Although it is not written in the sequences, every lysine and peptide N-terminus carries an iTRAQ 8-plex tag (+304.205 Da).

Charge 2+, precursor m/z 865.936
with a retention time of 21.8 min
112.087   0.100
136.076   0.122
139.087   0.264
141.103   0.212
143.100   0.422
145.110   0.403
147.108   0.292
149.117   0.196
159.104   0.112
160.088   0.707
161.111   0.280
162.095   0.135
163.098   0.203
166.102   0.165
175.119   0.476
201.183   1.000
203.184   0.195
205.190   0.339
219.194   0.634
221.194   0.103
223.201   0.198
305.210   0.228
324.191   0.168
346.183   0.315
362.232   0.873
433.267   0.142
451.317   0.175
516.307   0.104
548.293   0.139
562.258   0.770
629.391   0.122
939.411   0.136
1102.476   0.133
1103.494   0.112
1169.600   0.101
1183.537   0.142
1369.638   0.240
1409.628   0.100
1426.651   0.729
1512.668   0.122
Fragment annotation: 112.09 (immonium R-NH3), 136.08 (immonium Y), 175.12 (y1+), 305.21 (cleaved tag), 346.18 (y3+), 362.23 (b1+), 516.31 (b3+), 562.26 (y5+), 629.39 (b4+), 939.41 (y8+), 1102.48 (y9+), 1169.60 (b8+), 1369.64 (y12+)
Candidates, best first: {"GPGLYYVDSEGNR": "confident, 99%"}
Molecular formula: C69[13C]7H115N20[15N]O25 | Intensity explained: 33% | Bond coverage: 7 of 12

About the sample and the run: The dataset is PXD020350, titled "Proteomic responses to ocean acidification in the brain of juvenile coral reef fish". Species: Acanthochromis polyacanthus. Sample conditions: material: whole brain; time: juvenile, 5 weeks old; extract: protein, tryptic peptides, SCX fractionated; mixed channels: control and elevated CO2 (short-term, long-term, inter-generational) for sensitive and tolerant parental phenotypes. Enzyme used for proteolysis: trypsin. Acquired on Q Exactive HF.